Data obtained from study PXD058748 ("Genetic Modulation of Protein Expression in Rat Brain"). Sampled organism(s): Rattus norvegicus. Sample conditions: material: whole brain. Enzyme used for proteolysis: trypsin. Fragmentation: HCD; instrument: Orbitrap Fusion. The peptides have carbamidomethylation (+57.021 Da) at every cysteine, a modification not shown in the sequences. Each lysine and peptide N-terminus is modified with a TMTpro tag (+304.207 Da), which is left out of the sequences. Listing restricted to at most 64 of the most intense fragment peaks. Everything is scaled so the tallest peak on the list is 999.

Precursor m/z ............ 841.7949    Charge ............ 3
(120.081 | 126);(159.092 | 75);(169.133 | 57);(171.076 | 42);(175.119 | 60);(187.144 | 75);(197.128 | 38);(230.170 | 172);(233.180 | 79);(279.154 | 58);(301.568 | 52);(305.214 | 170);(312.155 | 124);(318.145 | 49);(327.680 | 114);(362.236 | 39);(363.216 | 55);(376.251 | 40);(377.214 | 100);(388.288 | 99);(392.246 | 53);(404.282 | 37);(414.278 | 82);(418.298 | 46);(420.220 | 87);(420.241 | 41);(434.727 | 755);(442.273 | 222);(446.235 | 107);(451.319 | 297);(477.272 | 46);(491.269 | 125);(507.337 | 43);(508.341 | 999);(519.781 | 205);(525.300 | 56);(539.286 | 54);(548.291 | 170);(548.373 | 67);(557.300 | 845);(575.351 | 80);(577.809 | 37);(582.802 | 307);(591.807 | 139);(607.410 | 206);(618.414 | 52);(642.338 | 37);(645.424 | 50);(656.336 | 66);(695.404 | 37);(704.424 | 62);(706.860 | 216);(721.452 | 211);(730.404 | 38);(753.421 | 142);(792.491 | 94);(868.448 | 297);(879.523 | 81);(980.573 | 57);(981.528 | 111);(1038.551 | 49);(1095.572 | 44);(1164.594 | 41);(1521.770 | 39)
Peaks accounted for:
- y1 +K, 451.319
- y2 +G, 508.341
- y3 +V, 607.410
- y4 +N, 721.452
- y5 +A, 792.491
- y6 +S, 879.523
- y7 +T, 980.573
- b1 +H, 442.273
- b2 +D, 557.300
- b2²⁺, 279.154
- b3²⁺ +P, 327.680
- b4 +V, 753.421
- b4²⁺, 377.214
- b5 +D, 868.448
- b5²⁺, 434.727
- b6 +L, 981.528
- b6²⁺, 491.269
- b7 +G, 1038.551
- b7²⁺, 519.781
- b8 +G, 1095.572
- b8²⁺, 548.291
- b9²⁺ +S, 591.807
- y4-NH3, 704.424
- b2-H2O, 539.286
- b9-H2O, 1164.594
- b9-H2O²⁺, 582.802
- b10-H2O²⁺, 656.336
- b11-H2O²⁺, 706.860
- a1, 414.278
- internal PV-CO, 169.133
- internal PV, 197.128
- internal DPV, 312.155
- immonium F, 120.081
- tag ion, 305.214
Hits: {"HDPVDLGGSFTLTSANVGK": "99%"}
Intensity explained: 79%; Backbone bonds with an ion: 16 of 18; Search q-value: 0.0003